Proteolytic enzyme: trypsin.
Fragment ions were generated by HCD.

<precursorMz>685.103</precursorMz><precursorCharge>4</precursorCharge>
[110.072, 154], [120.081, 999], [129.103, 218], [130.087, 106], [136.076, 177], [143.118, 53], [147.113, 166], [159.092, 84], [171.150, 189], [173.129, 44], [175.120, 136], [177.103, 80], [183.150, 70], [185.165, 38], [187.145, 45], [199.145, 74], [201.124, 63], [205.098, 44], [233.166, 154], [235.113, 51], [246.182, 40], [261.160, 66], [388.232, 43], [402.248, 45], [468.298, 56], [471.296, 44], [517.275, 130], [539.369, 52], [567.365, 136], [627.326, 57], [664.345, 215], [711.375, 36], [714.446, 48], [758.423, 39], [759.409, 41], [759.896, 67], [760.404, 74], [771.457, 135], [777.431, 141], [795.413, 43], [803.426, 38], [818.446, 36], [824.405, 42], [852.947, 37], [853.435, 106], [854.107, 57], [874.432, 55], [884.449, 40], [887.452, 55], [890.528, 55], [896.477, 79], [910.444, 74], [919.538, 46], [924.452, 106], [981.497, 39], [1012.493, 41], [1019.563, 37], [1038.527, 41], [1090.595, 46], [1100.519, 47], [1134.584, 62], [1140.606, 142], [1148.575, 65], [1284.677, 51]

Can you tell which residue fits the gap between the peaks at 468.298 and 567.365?
The gap equals 99.067 and corresponds to valine (V), which has a residue mass of 99.068.

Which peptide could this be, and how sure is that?
RPLTVFGFDDAPHGHAEILFENVR
Confidence: 0.99
Not ruled out: none

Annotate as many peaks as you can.
110.07	immonium H
120.08	immonium F
173.13	int TV-28
175.12	y1
177.10	int FG-28
201.12	int TV
205.10	int FG
233.17	int LF-28
261.16	int LF
388.23	y3
468.30	b4
517.28	y4
539.37	a5
567.37	b5
664.35	y5
711.38	y12^2
759.41	y6-18
759.90	y13^2
760.40	y6-17
771.46	b7
777.43	y6
795.41	y14^2
824.41	b15^2
910.44	y16^2
924.45	b17^2
1012.49	y18^2
1019.56	y8
1090.60	y9
1148.58	b10
1284.68	y11

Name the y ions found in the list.
y1, y3, y4, y5, y6, y8, y9, y11, y12, y13, y14, y16 and y18.

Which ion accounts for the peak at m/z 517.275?
mz=517.275; ion=y4; description=the last 4 residues (ENVR), charge 1+